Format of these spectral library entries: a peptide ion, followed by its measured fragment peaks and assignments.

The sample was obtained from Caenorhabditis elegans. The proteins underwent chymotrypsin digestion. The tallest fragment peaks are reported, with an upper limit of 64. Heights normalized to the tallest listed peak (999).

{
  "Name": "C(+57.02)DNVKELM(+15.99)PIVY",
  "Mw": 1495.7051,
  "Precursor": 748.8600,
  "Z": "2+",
  "mass_to_charge": [129.102, 133.043, 136.076, 182.081, 183.149, 185.056, 186.124, 197.092, 211.144, 230.060, 243.135, 245.096, 260.197, 263.140, 276.065, 281.150, 310.213, 372.159, 376.151, 390.109, 390.171, 416.207, 430.204, 444.156, 454.267, 461.183, 470.335, 471.261, 489.177, 489.722, 491.287, 500.256, 518.266, 520.247, 521.088, 552.250, 553.336, 562.793, 594.793, 617.333, 667.379, 700.409, 728.304, 728.401, 731.376, 746.316, 782.404, 793.372, 799.476, 831.404, 841.391, 842.371, 859.399, 893.351, 913.522, 914.443, 924.425, 942.437, 956.454, 988.425, 1006.435, 1074.496, 1152.576, 1216.571],
  "height": [82, 81, 32, 119, 999, 45, 26, 75, 295, 41, 26, 52, 38, 40, 152, 145, 86, 49, 31, 253, 56, 40, 27, 47, 180, 107, 39, 29, 235, 39, 72, 31, 195, 52, 29, 49, 39, 139, 42, 37, 58, 38, 80, 39, 58, 136, 30, 26, 29, 30, 26, 39, 199, 33, 33, 46, 80, 695, 48, 100, 929, 45, 49, 37],
  "label": ["", "a1", "imm Y", "y1", "", "", "", "", "", "", "", "", "", "y2-H2O", "b2", "y2", "PIV internal", "ELM(+15.99)-H2O internal", "", "b3", "ELM(+15.99) internal", "", "b7²⁺", "", "", "a4", "", "LM(+15.99)PI internal", "b4", "", "y4", "", "KELM(+15.99) internal", "", "", "b9²⁺", "", "", "", "", "", "", "b6-H2O", "", "", "b6", "", "", "", "a7", "b7-H2O", "b7-NH3", "b7", "", "", "", "", "b8-CH4SO", "", "b8-H2O", "b8", "", "b10-CH4SO", "b10"]
}
How sure: 99%